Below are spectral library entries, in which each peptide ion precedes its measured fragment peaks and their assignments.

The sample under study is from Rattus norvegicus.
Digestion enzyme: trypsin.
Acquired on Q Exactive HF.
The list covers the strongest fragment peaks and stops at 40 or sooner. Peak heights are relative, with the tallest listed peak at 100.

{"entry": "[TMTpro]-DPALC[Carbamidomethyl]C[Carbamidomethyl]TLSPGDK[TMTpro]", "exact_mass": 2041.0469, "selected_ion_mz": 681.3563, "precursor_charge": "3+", "masses": [110.071, 136.076, 159.092, 175.119, 246.156, 305.214, 322.155, 323.225, 376.288, 404.283, 420.242, 445.746, 451.320, 513.347, 541.342, 588.332, 623.369, 699.426, 701.415, 720.421, 727.421, 807.453, 861.441, 863.492, 891.488, 1099.571, 1229.615, 1358.659, 1362.815, 1390.597, 1410.566, 1537.852, 1546.718, 1577.664, 1675.760, 1676.733, 1732.782, 1831.850, 1885.169, 1995.916], "heights": [28, 15, 72, 7, 6, 7, 6, 25, 6, 31, 6, 7, 17, 13, 100, 12, 7, 8, 27, 33, 44, 11, 8, 9, 15, 12, 10, 9, 7, 6, 8, 10, 22, 17, 7, 6, 53, 31, 13, 15], "annotation": ["", "", "", "", "", "tag ion", "", "", "", "", "b1", "", "y1", "", "", "b3", "y3", "", "b4", "y4", "", "y5", "b5", "", "", "", "", "", "", "", "", "", "", "", "", "", "", "", "", ""]}
Match confidence: confident